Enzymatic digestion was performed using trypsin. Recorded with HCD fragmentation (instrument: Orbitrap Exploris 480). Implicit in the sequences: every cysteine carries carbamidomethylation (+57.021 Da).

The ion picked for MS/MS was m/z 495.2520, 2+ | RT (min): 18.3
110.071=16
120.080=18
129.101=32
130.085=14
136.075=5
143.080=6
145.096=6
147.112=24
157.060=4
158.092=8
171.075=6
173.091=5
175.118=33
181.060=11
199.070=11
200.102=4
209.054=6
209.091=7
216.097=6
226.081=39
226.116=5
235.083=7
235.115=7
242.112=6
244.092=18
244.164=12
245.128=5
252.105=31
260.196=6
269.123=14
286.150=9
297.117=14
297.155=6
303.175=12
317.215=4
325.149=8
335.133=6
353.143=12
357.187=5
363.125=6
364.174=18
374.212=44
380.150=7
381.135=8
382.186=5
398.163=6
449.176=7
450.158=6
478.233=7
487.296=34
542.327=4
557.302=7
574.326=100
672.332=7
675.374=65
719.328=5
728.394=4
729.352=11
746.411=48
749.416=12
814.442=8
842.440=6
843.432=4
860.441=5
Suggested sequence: ENATSLAQR (confidence 99%)
Modified residues: none; Elemental formula: C39H68N14O16; Monoisotopic mass: 988.4938 Da; Matched intensity: 54%; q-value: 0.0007; Measured neutral mass: 988.489 Da
Peak identities:
145.096 → internal AT-CO
158.092 → y1-NH3
173.091 → internal AT
175.118 → y1
200.102 → internal AQ
216.097 → a2
226.081 → b2-H2O
244.092 → b2
286.150 → y2-NH3
297.117 → b3-H2O
303.175 → y2
357.187 → y3-NH3
374.212 → y3
398.163 → b4-H2O
487.296 → y4
557.302 → y5-NH3
574.326 → y5
675.374 → y6
728.394 → y7-H2O
746.411 → y7
842.440 → y8-H2O
843.432 → y8-NH3